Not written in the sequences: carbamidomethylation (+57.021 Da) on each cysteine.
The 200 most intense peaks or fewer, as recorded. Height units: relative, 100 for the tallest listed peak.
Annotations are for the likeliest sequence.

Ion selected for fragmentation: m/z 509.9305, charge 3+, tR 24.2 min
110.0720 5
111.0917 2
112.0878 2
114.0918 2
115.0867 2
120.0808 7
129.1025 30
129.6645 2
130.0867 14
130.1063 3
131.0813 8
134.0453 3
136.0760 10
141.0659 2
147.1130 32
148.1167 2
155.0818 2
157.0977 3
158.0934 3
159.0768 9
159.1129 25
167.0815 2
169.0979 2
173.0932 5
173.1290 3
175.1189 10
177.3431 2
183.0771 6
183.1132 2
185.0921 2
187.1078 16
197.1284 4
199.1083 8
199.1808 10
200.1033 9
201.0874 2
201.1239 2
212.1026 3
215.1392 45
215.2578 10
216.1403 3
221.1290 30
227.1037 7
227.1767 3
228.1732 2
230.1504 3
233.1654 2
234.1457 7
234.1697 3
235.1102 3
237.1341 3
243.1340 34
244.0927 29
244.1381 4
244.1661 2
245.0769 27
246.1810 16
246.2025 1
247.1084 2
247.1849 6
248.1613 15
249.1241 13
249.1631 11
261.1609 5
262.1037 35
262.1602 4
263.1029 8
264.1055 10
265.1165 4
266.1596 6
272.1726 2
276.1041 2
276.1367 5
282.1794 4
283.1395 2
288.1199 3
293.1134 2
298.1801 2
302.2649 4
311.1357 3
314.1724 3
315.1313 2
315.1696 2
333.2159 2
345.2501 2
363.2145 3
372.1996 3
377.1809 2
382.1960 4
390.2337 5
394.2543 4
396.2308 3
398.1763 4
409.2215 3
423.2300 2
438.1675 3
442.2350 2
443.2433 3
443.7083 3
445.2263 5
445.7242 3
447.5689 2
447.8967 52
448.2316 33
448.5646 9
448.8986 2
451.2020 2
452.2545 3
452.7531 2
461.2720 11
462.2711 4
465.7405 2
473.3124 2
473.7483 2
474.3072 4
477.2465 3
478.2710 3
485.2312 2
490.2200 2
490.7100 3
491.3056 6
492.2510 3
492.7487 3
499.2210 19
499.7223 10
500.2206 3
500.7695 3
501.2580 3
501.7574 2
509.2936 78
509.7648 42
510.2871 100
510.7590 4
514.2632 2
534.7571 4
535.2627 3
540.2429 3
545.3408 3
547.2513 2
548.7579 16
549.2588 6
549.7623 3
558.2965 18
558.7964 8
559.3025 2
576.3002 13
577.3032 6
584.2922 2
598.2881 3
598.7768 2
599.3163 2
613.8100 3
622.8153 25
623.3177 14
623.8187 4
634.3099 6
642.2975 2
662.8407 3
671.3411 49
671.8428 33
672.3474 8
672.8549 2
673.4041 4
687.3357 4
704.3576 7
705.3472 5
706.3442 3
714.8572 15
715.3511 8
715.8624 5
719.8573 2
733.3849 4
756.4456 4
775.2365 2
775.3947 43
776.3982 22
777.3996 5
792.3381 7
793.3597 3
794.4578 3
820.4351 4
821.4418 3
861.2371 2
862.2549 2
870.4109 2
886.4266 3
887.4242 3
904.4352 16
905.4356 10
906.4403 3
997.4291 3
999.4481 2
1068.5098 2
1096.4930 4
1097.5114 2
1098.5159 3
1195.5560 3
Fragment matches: 147.11 (y1 +K); 246.18 (y2 +V); 345.25 (y3 +V); 173.13 (y3++); 473.31 (y4 +Q); 558.30 (y10++); 622.82 (y11++ +E); 671.34 (y12++ +P); 447.90 (y12+++); 714.86 (y13++ +S); 187.11 (b2 +VS); 129.10 (y1-H2O); 130.09 (y1-NH3); 613.81 (y11-H2O++); 169.10 (b2-H2O); 159.11 (a2); 112.09 (imm(R-NH3)); 130.11 (y1-H2O isotope); 148.12 (y1 isotope); 247.18 (y2 isotope); 448.23 (y12+++ isotope); 448.56 (y12+++ 2nd isotope); 448.90 (y12+++ 3rd isotope); 558.80 (y10++ isotope); 559.30 (y10++ 2nd isotope); 623.32 (y11++ isotope); 623.82 (y11++ 2nd isotope); 671.84 (y12++ isotope); 672.35 (y12++ 2nd isotope); 672.85 (y12++ 3rd isotope)
Leading candidate: VSPEGNGREEQVVK
Confidence in the match: confident
Modified residues: none | Theoretical neutral mass: 1526.7689 Da | Precursor mass error: +0.5 ppm | Intensity explained: 28% | Cleavages seen: 8 of 13 | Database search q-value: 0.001 | Protein: peptidylprolyl isomerase (Esi_0059_0047, D8LQ53) | Location: 211-224 | Taxon: Ectocarpus siliculosus | Observed mass: 1526.770 Da | Stretches of unproven order: G5-E10

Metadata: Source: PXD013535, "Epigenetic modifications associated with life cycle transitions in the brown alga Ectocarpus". Source organism: Ectocarpus siliculosus. Sample conditions: strain: Ec32; material: histones from isolated nuclei; extract: acid-extracted histones, SDS-PAGE gel band, protease digest. Digestion was done with trypsin. For these measurements the instrument was Q Exactive HF-X and fragmentation was done by HCD.